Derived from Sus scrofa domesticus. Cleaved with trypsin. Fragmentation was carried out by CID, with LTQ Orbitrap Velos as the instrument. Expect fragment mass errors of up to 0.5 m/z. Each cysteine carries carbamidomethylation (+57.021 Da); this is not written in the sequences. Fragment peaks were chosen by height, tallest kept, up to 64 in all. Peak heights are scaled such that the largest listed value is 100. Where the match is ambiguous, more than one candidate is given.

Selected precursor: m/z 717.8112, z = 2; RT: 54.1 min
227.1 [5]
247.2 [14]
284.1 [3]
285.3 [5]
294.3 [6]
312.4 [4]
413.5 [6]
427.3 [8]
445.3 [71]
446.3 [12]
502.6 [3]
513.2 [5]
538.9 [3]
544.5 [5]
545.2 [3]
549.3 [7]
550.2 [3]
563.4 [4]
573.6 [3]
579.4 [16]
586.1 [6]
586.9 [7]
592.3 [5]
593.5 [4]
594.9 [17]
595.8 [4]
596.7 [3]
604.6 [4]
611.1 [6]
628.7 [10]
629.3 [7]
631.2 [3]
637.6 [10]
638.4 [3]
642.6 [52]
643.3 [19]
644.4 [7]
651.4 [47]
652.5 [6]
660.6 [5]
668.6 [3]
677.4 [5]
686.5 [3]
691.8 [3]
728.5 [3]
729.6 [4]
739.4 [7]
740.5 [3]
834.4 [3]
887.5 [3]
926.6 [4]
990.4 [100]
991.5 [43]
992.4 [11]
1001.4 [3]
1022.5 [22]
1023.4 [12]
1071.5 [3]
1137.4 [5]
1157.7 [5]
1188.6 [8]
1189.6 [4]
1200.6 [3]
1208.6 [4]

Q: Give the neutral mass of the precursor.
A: The neutral mass is 1433.608 Da, from (m/z − 1.00728) × 2.

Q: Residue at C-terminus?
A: Residue: aspartate (D).

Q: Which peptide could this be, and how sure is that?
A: RQCM(ox)DPWPTLD (confident, 99%)

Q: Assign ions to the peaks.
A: y8 or b7 990.4 | y4 or b3 445.3 | b10++ 651.4 | b9++ 594.9 | y2 247.2 | b9 1188.6 | b4 592.3 | b2 285.3 | b9 isotope 1189.6 | y6 728.5

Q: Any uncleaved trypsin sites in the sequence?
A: Missed after R1; count 1.

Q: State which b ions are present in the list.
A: b2, b4, b9 and b10.

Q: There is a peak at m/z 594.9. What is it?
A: The signal at m/z 594.9 corresponds to b9++, namely the first 9 residues (RQCMDPWPT), charge 2+.

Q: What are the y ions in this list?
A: y2 and y6.